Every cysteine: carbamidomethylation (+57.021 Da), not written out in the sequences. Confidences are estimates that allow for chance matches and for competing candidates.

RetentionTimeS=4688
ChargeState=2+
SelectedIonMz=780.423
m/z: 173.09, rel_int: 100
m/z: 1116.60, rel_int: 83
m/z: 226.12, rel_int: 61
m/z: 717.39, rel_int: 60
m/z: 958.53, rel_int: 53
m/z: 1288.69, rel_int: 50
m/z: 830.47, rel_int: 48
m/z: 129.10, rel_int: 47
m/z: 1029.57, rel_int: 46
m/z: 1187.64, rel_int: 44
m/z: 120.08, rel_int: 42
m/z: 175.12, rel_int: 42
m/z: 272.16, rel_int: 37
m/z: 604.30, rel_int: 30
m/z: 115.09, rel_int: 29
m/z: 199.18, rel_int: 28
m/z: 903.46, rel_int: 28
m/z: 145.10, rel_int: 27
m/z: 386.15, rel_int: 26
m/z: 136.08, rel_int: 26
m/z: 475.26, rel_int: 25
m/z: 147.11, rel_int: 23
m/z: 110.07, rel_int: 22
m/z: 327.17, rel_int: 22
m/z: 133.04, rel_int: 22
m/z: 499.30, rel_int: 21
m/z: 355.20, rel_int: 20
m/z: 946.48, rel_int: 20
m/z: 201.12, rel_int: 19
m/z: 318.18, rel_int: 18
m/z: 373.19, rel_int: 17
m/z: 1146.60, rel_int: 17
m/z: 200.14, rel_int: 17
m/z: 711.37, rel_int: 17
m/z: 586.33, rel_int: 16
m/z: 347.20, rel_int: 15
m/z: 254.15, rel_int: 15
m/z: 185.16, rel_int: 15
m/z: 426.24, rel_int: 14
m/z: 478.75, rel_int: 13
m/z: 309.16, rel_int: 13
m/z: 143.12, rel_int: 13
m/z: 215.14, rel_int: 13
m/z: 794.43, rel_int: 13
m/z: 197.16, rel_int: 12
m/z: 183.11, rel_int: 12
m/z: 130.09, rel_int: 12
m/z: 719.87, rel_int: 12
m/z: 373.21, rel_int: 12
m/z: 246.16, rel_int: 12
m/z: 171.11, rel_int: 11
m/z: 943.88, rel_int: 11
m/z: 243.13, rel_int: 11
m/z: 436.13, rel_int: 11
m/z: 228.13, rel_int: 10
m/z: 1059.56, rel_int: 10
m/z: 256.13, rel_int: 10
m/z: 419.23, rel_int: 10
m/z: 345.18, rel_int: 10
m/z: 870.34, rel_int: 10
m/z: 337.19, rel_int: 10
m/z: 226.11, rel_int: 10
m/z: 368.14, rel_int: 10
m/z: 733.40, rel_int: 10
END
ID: TAVTASAQLLEQTAR
Match confidence: 99%
Theoretical neutral mass: 1558.8315 Da
Intensity explained: 53%
Cleavages seen: 13 of 14
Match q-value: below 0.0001
Source protein: Dynactin subunit 1 (LOC127379281, A0A8C4EDC8)
Organism: Dicentrarchus labrax
Observed mass: 1558.831 Da
Order taken from the database: T1-A2
Peak identities: 173.09 (b2) | 1116.60 (y10) | 717.39 (y6) | 958.53 (y8) | 1288.69 (y12) | 830.47 (y7) | 1029.57 (y9) | 1187.64 (y11) | 175.12 (y1) | 272.16 (b3) | 604.30 (y5) | 145.10 (a2) | 475.26 (y4) | 355.20 (b4-H2O) | 201.12 (int. VT) | 347.20 (y3) | 254.15 (b3-H2O) | 426.24 (b5-H2O) | 143.12 (int. AV-CO) | 215.14 (int. LE-CO) | 183.11 (int. VT-H2O) | 373.21 (b4) | 246.16 (y2) | 171.11 (int. AV) | 243.13 (int. LE)

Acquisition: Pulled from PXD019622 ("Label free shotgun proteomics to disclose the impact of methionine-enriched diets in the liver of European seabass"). organism=Dicentrarchus labrax. The sample: material: liver; time: 85 days of feeding. Proteins were cut into peptides with trypsin. The experiment used Q Exactive as its mass spectrometer.